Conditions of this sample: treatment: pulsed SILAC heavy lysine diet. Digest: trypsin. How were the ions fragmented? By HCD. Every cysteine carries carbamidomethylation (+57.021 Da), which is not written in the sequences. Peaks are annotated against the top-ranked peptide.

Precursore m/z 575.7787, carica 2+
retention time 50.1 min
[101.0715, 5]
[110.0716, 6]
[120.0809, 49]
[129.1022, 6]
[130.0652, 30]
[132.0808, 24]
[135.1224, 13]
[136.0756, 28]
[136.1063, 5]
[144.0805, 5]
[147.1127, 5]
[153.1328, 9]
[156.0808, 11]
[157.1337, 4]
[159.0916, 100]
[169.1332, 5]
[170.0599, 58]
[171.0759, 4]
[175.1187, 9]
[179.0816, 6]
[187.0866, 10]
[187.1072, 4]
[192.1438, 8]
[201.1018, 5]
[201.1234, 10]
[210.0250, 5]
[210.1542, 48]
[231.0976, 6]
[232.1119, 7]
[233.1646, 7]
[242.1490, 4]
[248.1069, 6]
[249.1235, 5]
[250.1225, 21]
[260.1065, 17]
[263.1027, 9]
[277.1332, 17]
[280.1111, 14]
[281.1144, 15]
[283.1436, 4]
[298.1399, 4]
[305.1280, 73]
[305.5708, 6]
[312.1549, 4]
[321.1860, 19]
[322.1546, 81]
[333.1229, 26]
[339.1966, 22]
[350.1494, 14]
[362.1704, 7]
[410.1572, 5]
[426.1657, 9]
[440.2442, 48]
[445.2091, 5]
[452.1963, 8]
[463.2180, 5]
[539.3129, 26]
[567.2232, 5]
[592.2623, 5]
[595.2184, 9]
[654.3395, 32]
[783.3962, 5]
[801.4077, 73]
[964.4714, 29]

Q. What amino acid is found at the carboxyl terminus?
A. Lysine (K)

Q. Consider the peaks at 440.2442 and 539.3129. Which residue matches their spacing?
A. Delta = 99.0687; match: valine (V) (residue mass 99.0684).

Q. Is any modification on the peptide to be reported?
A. Yes. Modification(s): a heavy SILAC label on K9.

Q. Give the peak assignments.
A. 153.1328 y1, 210.1542 y2, 339.1966 y3, 440.2442 y4, 539.3129 y5, 654.3395 y6, 801.4077 y7, 964.4714 y8, 350.1494 b2, 135.1224 y1-H2O, 136.1063 y1-NH3, 192.1438 y2-H2O, 321.1860 y3-H2O, 783.3962 y7-H2O, 322.1546 a2, 201.1234 int VT, 231.0976 int TE, 263.1027 int FD, 362.1704 int FDV, 426.1657 int YFD, 463.2180 int FDVT, 120.0809 immonium F, 136.0756 immonium Y, 159.0916 immonium W

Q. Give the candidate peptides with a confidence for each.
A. WYFDVTEGK[Label:13C(6)] (firm, 99%)

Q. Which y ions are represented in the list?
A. y1, y2, y3, y4, y5, y6, y7 and y8.

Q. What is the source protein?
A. Amyloid-beta precursor protein (App, P12023), residues 307 to 315.

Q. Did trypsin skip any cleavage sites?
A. It has none.

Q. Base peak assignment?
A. The peak at m/z 159.0916 comes from immonium W, that is, the immonium ion of tryptophan.